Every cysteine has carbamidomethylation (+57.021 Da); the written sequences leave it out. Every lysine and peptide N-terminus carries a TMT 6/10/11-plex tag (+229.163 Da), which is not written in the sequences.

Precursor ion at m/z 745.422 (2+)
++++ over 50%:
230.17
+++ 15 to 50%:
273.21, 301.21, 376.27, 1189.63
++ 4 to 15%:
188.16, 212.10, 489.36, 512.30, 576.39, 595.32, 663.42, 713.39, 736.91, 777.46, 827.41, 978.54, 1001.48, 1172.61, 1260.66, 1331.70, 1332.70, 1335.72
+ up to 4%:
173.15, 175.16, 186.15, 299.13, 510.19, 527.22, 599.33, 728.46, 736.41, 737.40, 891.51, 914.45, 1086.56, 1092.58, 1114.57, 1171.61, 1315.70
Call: APNSNNSSIK (0.99)
Modified residues: only the fixed ones
Formula: C57[13C]8H110N16[15N]2O21
Theoretical neutral mass: 1488.8302 Da
Intensity explained: 82%
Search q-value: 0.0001
Protein match: Mitochondrial inner membrane protein OXA1L (Oxa1l, Q8BGA9)
Organism: Mus musculus
Order not shown by the fragments: none
Peaks accounted for:
y1	376.27
y2	489.36
y3	576.39
y4	663.42
y5	777.46
y6	891.51
y7	978.54
y8	1092.58
y9	1189.63
y9^2	595.32
b1	301.21
b3	512.30
b4	599.33
b6	827.41
b7	914.45
b8	1001.48
b9	1114.57
y9-17	1172.61
a1	273.21
p-18^2	736.41
p-17^2	736.91
internal-PN	212.10
internal-PNS	299.13
internal-PNSNN	527.22
intact tag	230.17

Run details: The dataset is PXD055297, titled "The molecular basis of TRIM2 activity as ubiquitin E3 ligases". Species in the dataset: Homo sapiens and Mus musculus. Sample details: method: TMT isobaric labelling, high pH reversed-phase fractionation, nanoLC-MS/MS DDA; fraction: fraction 11. Proteins were cut into peptides with trypsin. Fragmentation type: HCD.